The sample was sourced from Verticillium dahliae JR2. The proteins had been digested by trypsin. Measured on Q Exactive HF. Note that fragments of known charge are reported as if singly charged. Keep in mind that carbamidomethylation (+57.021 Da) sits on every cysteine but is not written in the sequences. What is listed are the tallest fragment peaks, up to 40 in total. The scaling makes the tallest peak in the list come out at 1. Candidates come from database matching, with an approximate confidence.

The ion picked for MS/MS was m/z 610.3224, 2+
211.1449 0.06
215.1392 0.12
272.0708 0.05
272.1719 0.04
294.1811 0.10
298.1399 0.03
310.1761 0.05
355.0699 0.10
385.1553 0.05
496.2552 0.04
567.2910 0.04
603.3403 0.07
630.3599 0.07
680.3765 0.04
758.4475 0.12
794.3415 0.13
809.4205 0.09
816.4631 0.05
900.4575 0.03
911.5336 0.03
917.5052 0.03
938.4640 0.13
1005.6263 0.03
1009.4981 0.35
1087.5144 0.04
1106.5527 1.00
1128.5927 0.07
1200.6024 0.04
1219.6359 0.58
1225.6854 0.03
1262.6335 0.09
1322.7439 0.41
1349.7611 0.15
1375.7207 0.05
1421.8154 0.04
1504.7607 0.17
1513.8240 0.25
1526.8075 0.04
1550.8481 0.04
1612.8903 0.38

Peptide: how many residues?
The peptide has 10 residues.

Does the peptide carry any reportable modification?
None.

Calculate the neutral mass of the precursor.
With 1.00728 as the proton mass, (m/z − 1.00728) × 2 = 1218.630 Da.

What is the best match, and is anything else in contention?
LPAEELAWYK - 99%

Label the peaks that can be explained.
211.14: b2+; 298.14: int. PAE; 310.18: y2+; 496.26: y3+; 567.29: y4+; 680.38: y5+; 809.42: y6+; 938.46: y7+; 1009.50: y8+; 1106.55: y9+; 1219.64: precursor+

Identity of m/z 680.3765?
Peak at m/z 680.3765, assigned y5+: the last 5 residues (LAWYK), charge 1+.

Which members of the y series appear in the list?
y2, y3, y4, y5, y6, y7, y8 and y9.

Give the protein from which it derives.
Uncharacterized protein (VDGE_08530, A0A366P737), residues 30 to 39; the same sequence is also encoded elsewhere (other genes: 1).

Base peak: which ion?
The ion observed at m/z 1106.5527 is y9+. It represents the last 9 residues (PAEELAWYK), charge 1+.